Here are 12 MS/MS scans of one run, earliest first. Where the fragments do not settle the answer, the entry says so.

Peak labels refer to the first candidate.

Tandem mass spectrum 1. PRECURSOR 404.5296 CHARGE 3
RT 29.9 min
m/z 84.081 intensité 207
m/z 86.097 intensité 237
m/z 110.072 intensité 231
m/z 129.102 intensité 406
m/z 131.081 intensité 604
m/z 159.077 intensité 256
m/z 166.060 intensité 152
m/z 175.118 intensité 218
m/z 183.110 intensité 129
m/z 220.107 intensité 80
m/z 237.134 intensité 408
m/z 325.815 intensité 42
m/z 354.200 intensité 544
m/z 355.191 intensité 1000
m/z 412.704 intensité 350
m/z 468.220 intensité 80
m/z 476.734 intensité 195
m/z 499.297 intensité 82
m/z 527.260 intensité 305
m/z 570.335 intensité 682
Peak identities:
* 355.191 = y_6++
* 131.081 = a_2
* 412.704 = y_7++
* 527.260 = y_9++
* 159.077 = b_2
* 175.118 = y_1
* 476.734 = y_8++
* 468.220 = y_8-NH3++
Call: SATQN[Deamidated]YGTGRR (0.98)

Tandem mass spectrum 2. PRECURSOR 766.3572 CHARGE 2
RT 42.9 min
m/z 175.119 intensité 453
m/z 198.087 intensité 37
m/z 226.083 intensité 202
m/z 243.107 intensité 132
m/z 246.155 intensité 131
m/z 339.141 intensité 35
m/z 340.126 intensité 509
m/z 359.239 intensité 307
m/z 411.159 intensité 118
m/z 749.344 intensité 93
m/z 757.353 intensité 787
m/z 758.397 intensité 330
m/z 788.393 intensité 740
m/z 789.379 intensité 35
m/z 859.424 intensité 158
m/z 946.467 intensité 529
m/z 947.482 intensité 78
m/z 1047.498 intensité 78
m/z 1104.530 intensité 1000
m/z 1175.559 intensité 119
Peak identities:
* 1104.530 = y_11
* 757.353 = parent-H2O++
* 788.393 = y_7
* 946.467 = y_9
* 340.126 = b_3-NH3
* 175.119 = y_1
* 359.239 = y_3
* 226.083 = b_2-NH3
* 859.424 = y_8
* 243.107 = b_2
* 246.155 = y_2
* 1175.559 = y_12
* 411.159 = b_4-NH3
* 1047.498 = y_10
* 339.141 = b_3-H2O
Call: QNNAGTSAGQ[Deamidated]QDIAR (0.50) / QNNAGTSAGQQ[Deamidated]DIAR (0.45)
Localization is not certain.

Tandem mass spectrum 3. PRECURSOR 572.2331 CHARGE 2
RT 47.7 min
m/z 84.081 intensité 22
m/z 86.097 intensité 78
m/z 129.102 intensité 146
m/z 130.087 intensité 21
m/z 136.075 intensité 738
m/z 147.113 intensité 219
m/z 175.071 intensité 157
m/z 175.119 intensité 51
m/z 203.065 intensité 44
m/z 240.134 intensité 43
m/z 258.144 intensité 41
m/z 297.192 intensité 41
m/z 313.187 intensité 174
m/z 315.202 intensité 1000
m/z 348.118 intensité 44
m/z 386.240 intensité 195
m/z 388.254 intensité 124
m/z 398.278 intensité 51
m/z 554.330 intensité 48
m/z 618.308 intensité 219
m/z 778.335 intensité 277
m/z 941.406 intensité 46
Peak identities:
* 136.075 = imm(Y)
* 778.335 = y_6
* 147.113 = y_1
* 618.308 = y_5
* 175.071 = a_2
* 129.102 = y_1-H2O
* 388.254 = y_3
* 86.097 = imm(L/I)
* 941.406 = y_7
* 348.118 = b_3-H2O
* 203.065 = b_2
* 258.144 = y_2-NH3
* 84.081 = imm(K-NH3)
* 130.087 = y_1-NH3
Call: DSYC[Carbamidomethyl]N[Deamidated]DLQK (0.95)

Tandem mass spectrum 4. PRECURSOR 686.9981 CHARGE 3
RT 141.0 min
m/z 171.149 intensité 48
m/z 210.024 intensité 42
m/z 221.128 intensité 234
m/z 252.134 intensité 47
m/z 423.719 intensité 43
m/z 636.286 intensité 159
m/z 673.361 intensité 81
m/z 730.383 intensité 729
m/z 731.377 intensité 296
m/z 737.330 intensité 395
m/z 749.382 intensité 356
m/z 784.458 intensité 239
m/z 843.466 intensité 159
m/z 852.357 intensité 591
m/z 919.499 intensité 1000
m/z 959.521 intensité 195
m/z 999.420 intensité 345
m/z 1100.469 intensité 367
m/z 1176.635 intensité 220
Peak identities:
* 852.357 = y_8
* 737.330 = y_7
* 1100.469 = y_10
* 749.382 = b_7
* 999.420 = y_9
* 731.377 = b_7-H2O
* 959.521 = b_9
* 636.286 = y_6
* 423.719 = b_8++
Call: AN[Deamidated]GLKYTPITFDTSDESAK (0.85)

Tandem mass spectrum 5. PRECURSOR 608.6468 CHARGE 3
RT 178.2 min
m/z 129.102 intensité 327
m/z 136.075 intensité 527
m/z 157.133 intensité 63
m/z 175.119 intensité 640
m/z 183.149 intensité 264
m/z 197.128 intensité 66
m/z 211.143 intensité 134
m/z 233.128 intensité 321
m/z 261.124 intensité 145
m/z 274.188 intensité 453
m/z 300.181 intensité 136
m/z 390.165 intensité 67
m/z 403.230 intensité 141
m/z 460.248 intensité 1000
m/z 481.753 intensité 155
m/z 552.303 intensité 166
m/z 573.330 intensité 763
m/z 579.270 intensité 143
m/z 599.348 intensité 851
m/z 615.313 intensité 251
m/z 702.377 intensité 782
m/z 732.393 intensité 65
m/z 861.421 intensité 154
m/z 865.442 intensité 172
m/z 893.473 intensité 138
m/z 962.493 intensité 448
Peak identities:
* 460.248 = y_4
* 702.377 = y_6
* 573.330 = y_5
* 175.119 = y_1
* 136.075 = imm(Y)
* 274.188 = y_2
* 962.493 = y_8
* 233.128 = internal-PY-CO
* 615.313 = b_6-H2O
* 865.442 = y_7
* 481.753 = y_8++
* 261.124 = internal-PY
* 403.230 = y_3
* 390.165 = internal-EPY
* 732.393 = b_7
Call: SPTFTVVEPYEIGEVR at M+1 (0.99)

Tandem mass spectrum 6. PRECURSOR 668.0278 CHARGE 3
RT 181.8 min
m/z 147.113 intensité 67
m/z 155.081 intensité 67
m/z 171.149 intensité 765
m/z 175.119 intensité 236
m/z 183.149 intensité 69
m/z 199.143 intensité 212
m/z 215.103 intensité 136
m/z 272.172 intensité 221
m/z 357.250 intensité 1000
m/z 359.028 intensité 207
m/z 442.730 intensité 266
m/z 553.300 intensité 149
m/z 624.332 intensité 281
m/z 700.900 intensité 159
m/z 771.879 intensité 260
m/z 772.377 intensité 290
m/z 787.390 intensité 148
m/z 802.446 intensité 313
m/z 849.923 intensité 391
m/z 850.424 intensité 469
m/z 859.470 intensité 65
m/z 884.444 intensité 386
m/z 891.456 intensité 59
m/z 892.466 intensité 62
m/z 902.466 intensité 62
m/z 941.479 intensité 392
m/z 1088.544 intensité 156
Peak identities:
* 171.149 = a_2
* 941.479 = y_9
* 884.444 = y_8
* 624.332 = y_6
* 442.730 = y_8++
* 199.143 = b_2
* 1088.544 = y_10
* 553.300 = y_5
* 787.390 = y_7
* 215.103 = internal-VD
* 147.113 = y_1
* 155.081 = internal-GP
Call: VVDGKTSLLFGPYAGFTTK at M+1 (0.90)

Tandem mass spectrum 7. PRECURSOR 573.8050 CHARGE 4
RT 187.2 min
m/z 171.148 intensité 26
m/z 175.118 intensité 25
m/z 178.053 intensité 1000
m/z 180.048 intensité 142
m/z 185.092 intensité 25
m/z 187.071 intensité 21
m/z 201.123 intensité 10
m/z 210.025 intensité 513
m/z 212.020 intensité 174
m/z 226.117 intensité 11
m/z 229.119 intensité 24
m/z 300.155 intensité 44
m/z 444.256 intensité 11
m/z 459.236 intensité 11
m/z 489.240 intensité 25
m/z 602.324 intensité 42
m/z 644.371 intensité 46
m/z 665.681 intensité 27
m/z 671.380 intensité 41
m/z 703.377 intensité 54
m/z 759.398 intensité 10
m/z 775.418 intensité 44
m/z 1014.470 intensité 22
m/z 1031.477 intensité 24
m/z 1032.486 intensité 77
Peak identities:
* 644.371 = y_6
* 775.418 = y_7
* 185.092 = b_2
* 444.256 = y_4
Call: SPLDGEGRPFPLLHMSLPTRA at M+1 (0.60)

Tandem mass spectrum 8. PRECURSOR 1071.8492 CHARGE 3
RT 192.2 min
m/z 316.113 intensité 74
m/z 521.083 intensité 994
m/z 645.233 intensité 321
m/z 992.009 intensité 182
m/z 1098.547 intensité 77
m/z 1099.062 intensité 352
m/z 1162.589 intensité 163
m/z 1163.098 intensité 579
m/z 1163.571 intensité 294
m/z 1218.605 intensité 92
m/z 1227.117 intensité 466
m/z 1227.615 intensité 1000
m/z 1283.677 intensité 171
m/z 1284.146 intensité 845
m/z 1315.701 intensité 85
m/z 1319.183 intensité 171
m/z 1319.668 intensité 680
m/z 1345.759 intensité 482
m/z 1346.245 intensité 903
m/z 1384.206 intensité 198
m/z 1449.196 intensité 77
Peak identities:
* 1227.615 = y_23++ M+1
* 1163.098 = y_22++ M+1
* 1227.117 = y_23++
* 645.233 = b_6
* 1319.183 = y_25++
* 1283.677 = y_24++
* 1162.589 = y_22++
* 1218.605 = y_23-NH3++
* 1098.547 = y_21++
* 316.113 = b_3
Call: DAEEEALEQDVAEGEEAVRIPGPSEKDGIK at M+3 (0.45) / DAEEEALEQ[Deamidated]DVAEGEEAVRIPGPSEKDGIK at M+2 (0.10)
The extra dalton could be deamidation or an isotope peak.

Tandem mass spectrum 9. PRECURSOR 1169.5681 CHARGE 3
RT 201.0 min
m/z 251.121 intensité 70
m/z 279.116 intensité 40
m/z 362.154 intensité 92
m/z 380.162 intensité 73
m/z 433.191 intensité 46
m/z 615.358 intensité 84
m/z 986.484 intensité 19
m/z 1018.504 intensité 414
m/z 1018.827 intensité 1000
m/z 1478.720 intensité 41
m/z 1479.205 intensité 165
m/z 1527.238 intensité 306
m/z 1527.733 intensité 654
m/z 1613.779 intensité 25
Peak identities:
* 1527.733 = y_26++ M+1
* 1527.238 = y_26++
* 362.154 = b_3-H2O
* 615.358 = y_5
* 380.162 = b_3
* 251.121 = a_2
* 433.191 = b_4-H2O
* 1478.720 = y_25++
* 279.116 = b_2
Call: FMTAPPQTYYEMLEERLPGHGEPVDQLQAR at M+3 (0.55) / FMTAPPQ[Deamidated]TYYEMLEERLPGHGEPVDQLQAR at M+2 (0.05)
The extra dalton could be deamidation or an isotope peak.

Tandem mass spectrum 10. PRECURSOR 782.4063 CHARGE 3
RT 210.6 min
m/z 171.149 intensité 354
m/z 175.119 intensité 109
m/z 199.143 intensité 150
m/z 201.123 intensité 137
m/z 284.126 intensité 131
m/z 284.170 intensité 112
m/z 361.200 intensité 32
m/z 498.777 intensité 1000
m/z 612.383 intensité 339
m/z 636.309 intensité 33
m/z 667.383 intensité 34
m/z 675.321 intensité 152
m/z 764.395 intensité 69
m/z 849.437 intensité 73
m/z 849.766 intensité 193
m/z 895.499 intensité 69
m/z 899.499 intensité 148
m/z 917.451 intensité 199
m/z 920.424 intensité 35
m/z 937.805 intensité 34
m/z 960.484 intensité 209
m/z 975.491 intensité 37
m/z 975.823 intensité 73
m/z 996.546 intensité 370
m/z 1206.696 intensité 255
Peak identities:
* 498.777 = y_9++
* 996.546 = y_9
* 171.149 = internal-VV-CO
* 199.143 = internal-VV
* 899.499 = y_8
* 175.119 = y_1
Call: GQTIADSMGYIPLPPSVVDQVR at M+2 (0.60)

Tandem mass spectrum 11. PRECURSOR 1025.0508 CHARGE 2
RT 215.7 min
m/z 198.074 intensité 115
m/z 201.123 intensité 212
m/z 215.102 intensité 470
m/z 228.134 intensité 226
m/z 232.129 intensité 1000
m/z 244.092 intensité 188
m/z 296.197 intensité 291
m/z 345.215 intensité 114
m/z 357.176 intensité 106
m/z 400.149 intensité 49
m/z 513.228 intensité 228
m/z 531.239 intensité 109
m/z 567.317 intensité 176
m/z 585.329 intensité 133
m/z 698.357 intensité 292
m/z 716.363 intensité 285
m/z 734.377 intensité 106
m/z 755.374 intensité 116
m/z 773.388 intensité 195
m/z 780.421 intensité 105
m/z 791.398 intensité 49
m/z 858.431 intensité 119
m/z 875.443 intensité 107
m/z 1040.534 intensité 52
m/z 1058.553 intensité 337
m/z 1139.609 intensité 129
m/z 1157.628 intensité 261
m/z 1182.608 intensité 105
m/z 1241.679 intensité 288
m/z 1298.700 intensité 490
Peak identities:
* 232.129 = y_2
* 215.102 = y_2-NH3
* 1058.553 = b_11
* 296.197 = b_3-H2O
* 716.363 = b_7-H2O
* 228.134 = internal-LN
* 201.123 = b_2
* 773.388 = b_8-H2O
* 244.092 = internal-DQ
* 585.329 = b_6-H2O
* 858.431 = y_8-NH3
* 345.215 = y_3
* 875.443 = y_8
* 357.176 = internal-IDQ
* 734.377 = b_7
* 1040.534 = b_11-H2O
* 791.398 = b_8
Call: VTLSTTMGPGLIIDQSSLNV at M+3 (0.90)

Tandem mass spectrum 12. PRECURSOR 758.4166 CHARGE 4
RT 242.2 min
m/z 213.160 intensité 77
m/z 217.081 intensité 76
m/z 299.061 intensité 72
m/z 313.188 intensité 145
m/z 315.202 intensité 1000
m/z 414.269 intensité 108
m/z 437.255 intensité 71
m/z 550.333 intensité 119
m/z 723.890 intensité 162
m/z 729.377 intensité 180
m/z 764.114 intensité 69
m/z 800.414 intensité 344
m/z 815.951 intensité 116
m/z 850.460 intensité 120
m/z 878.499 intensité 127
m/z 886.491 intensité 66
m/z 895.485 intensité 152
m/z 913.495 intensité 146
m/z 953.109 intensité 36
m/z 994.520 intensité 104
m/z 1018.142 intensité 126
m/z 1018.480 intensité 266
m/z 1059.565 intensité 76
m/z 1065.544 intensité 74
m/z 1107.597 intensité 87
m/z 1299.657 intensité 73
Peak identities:
* 315.202 = y_3
* 800.414 = y_8
* 729.377 = y_7
* 723.890 = b_13++
* 895.485 = y_9-H2O
* 913.495 = y_9
* 850.460 = b_16-H2O++
* 815.951 = b_15++
* 414.269 = y_4
* 1059.565 = y_22-H2O++
Call: AAMHKELLLPNLDIASAVSAALADEAVPAK at M+1 (0.60)

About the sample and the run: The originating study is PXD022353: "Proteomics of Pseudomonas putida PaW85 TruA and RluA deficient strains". The sample was sourced from Pseudomonas putida KT2440. Sample details: strain: PaW85 (KT2440 isogenic); material: whole cells; genotype: truA deletion; medium: M9 glucose + casamino acids; time: mid-log phase. Digestion was done with trypsin. Which instrument? LTQ Orbitrap XL.